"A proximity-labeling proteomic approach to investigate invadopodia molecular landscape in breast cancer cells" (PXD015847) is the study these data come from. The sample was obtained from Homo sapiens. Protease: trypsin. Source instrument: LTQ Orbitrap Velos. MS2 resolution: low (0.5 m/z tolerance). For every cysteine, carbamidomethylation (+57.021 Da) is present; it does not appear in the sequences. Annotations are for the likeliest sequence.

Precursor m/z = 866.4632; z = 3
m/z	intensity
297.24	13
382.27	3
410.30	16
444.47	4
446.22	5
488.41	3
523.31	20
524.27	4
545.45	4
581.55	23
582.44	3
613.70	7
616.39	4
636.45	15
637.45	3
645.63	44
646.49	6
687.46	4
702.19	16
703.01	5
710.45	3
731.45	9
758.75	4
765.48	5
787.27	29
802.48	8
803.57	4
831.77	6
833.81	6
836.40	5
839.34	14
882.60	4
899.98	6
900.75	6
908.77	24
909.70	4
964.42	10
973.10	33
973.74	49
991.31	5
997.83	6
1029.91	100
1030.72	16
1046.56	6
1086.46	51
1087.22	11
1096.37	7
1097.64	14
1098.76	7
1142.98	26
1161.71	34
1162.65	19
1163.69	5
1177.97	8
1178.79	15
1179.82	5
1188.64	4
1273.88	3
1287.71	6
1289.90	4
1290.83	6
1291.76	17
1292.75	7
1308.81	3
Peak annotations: no ion series assigned
Proposed peptides: no peptide assigned
Precursor neutral mass: 2596.368 Da